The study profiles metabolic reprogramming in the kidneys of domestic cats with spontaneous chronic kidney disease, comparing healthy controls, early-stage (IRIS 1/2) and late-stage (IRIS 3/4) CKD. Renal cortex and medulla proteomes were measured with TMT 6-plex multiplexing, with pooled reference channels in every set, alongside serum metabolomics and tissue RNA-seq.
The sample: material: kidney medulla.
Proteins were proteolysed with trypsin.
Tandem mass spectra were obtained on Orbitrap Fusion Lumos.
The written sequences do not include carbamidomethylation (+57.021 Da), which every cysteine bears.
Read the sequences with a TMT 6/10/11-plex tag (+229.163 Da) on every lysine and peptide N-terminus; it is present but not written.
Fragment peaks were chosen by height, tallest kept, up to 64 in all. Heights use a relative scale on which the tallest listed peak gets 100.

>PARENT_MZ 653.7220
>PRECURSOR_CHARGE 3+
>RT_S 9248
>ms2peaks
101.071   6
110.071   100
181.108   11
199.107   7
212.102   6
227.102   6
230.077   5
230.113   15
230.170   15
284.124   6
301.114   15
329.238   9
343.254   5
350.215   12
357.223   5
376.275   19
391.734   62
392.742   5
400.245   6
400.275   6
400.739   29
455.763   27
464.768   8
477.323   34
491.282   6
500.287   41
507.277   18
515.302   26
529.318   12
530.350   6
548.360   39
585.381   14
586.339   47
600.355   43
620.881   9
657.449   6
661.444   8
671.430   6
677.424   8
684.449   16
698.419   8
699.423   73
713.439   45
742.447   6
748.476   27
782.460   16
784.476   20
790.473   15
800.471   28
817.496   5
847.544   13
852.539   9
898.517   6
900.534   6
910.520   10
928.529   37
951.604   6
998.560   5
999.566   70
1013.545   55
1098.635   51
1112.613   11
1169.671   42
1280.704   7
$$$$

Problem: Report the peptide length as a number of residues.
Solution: It contains 15 residues.

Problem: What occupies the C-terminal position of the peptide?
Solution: K (lysine).

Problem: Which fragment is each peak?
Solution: y1 +K 376.275, y2 +T 477.323, y3 +A 548.360, y4 +L 661.444, y5 +S 748.476, y6 +V 847.544, b2 +GL 400.275, b3 +E 529.318, b4 +A 600.355, b5 +I 713.439, b6 +A 784.476, b7 +N 898.517, b8 +D 1013.545, b9 +V 1112.613, y3-H2O 530.350, b11-H2O 1280.704, internal-AND 301.114, cleaved tag 230.170

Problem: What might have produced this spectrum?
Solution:
1. GLEAIANDVVSLATK, 99%

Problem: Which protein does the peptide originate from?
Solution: Acetyltransferase component of pyruvate dehydrogenase complex (DLAT, A0ABI7ZC99), residues 533 to 547.

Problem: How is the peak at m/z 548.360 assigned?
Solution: m/z 548.360 represents y3, namely the last 3 residues (ATK), charge 1+.